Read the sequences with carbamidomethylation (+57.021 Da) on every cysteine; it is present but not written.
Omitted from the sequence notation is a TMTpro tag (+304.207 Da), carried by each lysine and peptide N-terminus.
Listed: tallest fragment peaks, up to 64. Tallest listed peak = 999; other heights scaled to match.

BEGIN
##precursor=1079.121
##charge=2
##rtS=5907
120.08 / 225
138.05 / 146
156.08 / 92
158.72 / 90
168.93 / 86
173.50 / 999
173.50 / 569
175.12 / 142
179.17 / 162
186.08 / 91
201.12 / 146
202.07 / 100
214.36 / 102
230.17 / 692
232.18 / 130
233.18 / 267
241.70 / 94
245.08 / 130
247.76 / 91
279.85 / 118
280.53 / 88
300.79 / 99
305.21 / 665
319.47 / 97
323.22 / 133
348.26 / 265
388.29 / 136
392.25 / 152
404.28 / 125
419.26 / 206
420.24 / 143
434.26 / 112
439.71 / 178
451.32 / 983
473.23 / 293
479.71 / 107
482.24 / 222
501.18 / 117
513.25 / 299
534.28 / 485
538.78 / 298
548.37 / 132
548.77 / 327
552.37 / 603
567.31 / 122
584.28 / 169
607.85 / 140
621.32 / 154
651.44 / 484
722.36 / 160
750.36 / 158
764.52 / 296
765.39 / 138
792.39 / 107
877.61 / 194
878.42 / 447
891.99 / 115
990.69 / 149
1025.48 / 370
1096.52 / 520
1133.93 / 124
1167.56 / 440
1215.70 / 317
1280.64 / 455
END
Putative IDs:
1. NDSEQFAALLLVTK: 0.99
Mods: only the fixed ones; Organism: Rattus norvegicus; Neutral mass: 2156.227 Da; Residues whose order the peaks leave open: none
Labelled peaks: 120.08 is Imm-F, 305.21 is cleaved tag, 419.26 is b1, 451.32 is y1, 534.28 is b2, 552.37 is y2, 621.32 is b3, 651.44 is y3, 722.36 is a4, 750.36 is b4, 764.52 is y4, 877.61 is y5, 878.42 is b5, 990.69 is y6, 1025.48 is b6, 1096.52 is b7, 1167.56 is b8, 1280.64 is b9

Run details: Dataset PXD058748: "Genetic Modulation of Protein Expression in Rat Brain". The specimen is from Rattus norvegicus. The sample: material: whole brain. Proteins were digested with trypsin. Acquisition details: instrument Orbitrap Fusion, fragmentation HCD.